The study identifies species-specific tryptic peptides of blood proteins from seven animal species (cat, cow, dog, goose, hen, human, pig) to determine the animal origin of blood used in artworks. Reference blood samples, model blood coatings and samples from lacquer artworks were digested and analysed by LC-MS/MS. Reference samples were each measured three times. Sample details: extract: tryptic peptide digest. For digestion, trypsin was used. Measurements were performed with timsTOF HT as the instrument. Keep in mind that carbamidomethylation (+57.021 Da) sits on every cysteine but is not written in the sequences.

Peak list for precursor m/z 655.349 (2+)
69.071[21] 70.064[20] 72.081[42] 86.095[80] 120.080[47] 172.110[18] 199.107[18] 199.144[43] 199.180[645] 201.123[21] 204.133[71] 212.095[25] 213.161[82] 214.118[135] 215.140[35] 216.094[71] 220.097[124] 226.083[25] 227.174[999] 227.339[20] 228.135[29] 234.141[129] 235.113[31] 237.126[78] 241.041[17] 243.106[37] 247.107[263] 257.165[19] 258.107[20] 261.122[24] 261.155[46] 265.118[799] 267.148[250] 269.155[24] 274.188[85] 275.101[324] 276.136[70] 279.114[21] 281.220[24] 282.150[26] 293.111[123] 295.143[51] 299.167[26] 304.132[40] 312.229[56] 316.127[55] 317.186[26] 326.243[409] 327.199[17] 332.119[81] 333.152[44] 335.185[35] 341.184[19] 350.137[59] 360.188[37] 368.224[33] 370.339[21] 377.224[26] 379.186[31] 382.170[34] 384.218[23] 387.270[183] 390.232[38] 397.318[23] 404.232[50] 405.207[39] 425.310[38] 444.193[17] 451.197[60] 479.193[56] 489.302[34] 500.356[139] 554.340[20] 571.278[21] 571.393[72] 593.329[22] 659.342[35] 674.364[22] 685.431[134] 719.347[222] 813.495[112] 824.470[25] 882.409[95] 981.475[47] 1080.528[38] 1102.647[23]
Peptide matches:
  EYGFQNALLVR 50%
  EYGFQNALIVR 50%
Annotated peaks for the first candidate: y2 at 274.19, y3 at 387.27, y4 at 500.36, y5 at 571.39, y6 at 685.43, y7 at 813.50, b2 at 293.11, b3 at 350.14, y2-NH3 at 257.17, b2-H2O at 275.10, b3-H2O at 332.12, b4-H2O at 479.19, a2 at 265.12, LLV internal at 326.24, immonium V at 72.08, immonium L/I at 86.10, immonium F at 120.08